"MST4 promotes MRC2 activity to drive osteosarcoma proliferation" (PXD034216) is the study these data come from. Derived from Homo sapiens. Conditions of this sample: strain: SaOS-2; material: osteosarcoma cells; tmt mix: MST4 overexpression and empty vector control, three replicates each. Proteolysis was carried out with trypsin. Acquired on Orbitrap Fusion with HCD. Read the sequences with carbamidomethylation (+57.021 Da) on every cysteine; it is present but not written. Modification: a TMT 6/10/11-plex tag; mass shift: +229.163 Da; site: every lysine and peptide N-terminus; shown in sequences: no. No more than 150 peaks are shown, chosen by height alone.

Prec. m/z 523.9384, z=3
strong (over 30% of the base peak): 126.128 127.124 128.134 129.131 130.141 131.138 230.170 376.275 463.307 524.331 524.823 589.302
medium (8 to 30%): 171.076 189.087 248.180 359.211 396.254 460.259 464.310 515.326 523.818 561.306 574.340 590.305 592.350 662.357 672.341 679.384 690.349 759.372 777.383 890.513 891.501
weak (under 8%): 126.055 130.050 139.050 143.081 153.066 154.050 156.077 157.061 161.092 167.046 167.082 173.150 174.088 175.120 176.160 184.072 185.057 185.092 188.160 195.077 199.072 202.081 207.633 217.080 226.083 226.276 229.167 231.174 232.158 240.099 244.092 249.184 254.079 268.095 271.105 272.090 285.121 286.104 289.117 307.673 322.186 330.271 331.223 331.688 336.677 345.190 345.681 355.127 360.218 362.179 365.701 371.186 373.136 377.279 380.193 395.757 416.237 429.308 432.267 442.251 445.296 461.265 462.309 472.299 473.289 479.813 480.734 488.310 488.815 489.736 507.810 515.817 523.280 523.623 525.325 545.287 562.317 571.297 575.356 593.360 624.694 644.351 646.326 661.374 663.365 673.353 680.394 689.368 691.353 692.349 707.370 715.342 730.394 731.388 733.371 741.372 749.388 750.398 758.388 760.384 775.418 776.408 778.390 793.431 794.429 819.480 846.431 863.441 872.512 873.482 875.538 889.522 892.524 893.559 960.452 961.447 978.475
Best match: ETETSNSESK [very strong]
Modified residues: only the fixed ones; Precursor mass error: -0.1 ppm; Intensity explained: 66%; Backbone bonds with an ion: 9 of 9; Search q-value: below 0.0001; Source protein: Zinc finger protein 280D (ZNF280D, Q6N043); Position in protein: 764-773; Protein's organism: Homo sapiens; Neutral mass: 1568.793 Da
Marked peaks: reporter (126.128), reporter (127.124), reporter (128.134), reporter (129.131), reporter (130.141), reporter (131.138), TS-CO internal (161.092), TS-H2O internal (171.076), SN-CO internal (174.088), SN-H2O internal (184.072), TS internal (189.087), SE-H2O internal (199.072), SN internal (202.081), SE internal (217.080), cleaved tag (230.170), cleaved tag 13C (231.174), y2^2 (232.158), SNS-H2O internal (271.105), SNS internal (289.117), b1 (359.211), b1 13C (360.218), y1 (376.275), y1 13C (377.279), a2 (432.267), b2-H2O (442.251), y2-H2O (445.296), b2 (460.259), b2 13C (461.265), y2 (463.307), y2 13C (464.310), a3 (561.306), b3-H2O (571.297), y3-H2O (574.340), b3 (589.302), b3 13C (590.305), y3 (592.350), y4-H2O (661.374), y4-NH3 (662.357), y4-NH3 13C (663.365), b4-H2O (672.341), y4 (679.384), b4 (690.349), b4 13C (691.353), a5 (749.388), b5-H2O (759.372), y5-H2O (775.418), b5 (777.383), b5 13C (778.390), y5 (793.431), b7-H2O (960.452)